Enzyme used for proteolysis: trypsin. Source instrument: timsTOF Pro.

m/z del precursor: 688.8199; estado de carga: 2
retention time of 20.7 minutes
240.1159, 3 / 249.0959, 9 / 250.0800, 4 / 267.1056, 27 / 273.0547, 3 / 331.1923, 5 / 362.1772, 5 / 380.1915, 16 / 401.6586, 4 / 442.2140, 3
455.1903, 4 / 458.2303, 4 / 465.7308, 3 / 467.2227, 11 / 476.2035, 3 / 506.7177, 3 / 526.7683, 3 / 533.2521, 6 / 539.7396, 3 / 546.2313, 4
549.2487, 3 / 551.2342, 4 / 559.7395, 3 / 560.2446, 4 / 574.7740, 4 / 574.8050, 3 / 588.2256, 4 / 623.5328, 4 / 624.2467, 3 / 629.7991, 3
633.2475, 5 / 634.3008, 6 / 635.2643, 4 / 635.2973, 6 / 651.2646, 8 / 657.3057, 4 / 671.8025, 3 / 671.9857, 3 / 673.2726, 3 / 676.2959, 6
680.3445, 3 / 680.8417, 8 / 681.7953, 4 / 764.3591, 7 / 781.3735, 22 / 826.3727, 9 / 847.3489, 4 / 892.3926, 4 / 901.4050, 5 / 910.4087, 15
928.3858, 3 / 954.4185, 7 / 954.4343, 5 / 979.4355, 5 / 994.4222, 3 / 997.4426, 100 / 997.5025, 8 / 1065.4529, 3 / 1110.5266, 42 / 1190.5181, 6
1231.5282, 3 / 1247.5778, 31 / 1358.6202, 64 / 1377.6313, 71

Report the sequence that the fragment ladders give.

In neutral form, the 2+ precursor at m/z 688.8199 has a mass of 1375.625 Da.

The y ions, taken from the C-terminus, build up from water plus a proton (19.018):
y? 533.2521: +514.2343 = residues left unassigned
y? 634.3008: +101.0487 = T
y? 781.3735: +147.0727 = F
y? 910.4087: +129.0352 = E
y? 997.4426: +87.0339 = S
y? 1110.5266: +113.0840 = L/I
y? 1247.5778: +137.0512 = H
MH+ minus the last y ion: 129.05 = E

The b series goes from the N-terminus, and its starting value is a proton (1.007):
b2 267.1056: +266.0983 = a mass that would fit E + H
b3 380.1915: +113.0859 = L/I
b4 467.2227: +87.0312 = S
b? 901.4050: +434.1823 = residues left unassigned
MH+ minus water minus the last b ion: 457.22 = residues left unassigned

Given the precursor mass, the b ion at 901.4050 and the y ion at 533.2521 break bonds that are 57.02 apart: G

What the steps support is EHLSEFTG{457.22}; they leave the rest open. Leu and Ile weigh the same, so both are written L.

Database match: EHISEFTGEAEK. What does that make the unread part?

EAEK accounts for the 457.22 gap (calc. 457.217).
Whole peptide: calculated 1375.626 Da, measured 1375.625.

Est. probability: 0.99
Ion assignments:
y9	997.4426
y10	1110.5266
y11	1247.5778
b2	267.1056
y7	781.3735
b3	380.1915
y8	910.4087
b4	467.2227
b2-18	249.0959
b7-18	826.3727
y6	634.3008
y5	533.2521
b8	901.4050
b3-18	362.1772
y9-18	979.4355
y8-18	892.3926
y4-18	458.2303
b9-18^2	506.7177